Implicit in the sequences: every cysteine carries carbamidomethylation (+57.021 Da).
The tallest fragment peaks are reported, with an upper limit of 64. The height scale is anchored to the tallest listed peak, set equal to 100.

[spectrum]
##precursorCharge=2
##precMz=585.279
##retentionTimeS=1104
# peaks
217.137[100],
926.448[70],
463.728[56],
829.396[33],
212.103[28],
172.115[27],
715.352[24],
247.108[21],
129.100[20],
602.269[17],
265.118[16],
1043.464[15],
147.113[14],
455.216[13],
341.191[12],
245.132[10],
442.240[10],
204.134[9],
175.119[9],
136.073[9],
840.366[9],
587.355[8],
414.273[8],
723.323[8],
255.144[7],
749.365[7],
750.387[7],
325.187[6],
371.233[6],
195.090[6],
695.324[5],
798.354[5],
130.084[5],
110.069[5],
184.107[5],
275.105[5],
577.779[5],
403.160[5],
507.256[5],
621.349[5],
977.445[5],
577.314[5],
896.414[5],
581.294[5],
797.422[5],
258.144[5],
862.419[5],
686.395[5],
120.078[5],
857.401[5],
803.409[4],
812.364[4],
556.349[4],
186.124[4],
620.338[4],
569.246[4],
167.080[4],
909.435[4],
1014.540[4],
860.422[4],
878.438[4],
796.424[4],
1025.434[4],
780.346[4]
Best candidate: none found

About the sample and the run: The sample derives from Bos taurus. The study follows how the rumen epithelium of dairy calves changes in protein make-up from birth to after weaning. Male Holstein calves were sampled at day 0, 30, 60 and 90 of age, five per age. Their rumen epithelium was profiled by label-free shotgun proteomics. The sample: strain: Holstein; material: rumen epithelium. Proteolytic enzyme: trypsin. How were the spectra acquired? On Q Exactive HF, using HCD.